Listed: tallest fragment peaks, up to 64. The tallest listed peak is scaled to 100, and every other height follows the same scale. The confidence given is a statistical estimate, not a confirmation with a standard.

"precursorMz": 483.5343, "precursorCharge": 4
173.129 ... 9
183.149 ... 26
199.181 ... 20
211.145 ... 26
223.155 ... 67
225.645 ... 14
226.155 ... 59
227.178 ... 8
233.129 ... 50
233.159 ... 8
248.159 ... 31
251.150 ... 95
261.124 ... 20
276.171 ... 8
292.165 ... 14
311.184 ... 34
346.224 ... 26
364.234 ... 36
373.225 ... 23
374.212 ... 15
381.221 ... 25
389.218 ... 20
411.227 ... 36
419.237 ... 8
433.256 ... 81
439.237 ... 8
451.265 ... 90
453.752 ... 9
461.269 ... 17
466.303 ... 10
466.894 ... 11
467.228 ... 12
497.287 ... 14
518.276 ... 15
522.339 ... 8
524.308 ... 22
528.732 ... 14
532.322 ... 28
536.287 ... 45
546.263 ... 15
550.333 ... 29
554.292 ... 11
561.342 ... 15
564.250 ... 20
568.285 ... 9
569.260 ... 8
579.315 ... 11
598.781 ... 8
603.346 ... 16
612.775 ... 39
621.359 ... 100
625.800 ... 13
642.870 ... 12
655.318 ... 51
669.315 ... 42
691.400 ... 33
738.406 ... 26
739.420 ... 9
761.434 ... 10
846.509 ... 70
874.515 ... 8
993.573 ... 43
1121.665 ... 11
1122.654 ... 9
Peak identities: 248.159: y2+ | 411.227: y3+ | 524.308: y4+ | 621.359: y5+ | 311.184: y5++ | 846.509: y7+ | 993.573: y8+ | 497.287: y8++ | 1121.665: y9+ | 561.342: y9++ | 642.870: y10++ | 691.400: y11++ | 461.269: y11+++ | 251.150: b2+ | 364.234: b3+ | 451.265: b4+ | 550.333: b5+ | 603.346: y5-H2O+ | 346.224: b3-H2O+ | 433.256: b4-H2O+ | 532.322: b5-H2O+ | 223.155: a2+ | 522.339: a5+ | 183.149: internal PL-CO | 211.145: internal PL | 226.155: internal PK | 233.129: internal PY-CO | 261.124: internal PY | 276.171: internal KF | 292.165: internal YK | 373.225: internal KFP | 389.218: internal PYK | 439.237: internal YKF | 536.287: internal PYKF | 761.434: internal PYKFPK
Peptide: HLISVPYKFPKPLYTK (very high)
Monoisotopic mass: 1930.1080 Da
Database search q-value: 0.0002
Observed mass: 1930.108 Da

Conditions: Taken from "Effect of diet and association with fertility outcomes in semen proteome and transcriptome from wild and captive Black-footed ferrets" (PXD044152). Origin (species): Mustela nigripes. Recorded for this sample: material: semen (pooled by diet group); method: C18 nanoLC 60 min, Orbitrap Exploris 480, data-dependent acquisition. enzyme=trypsin.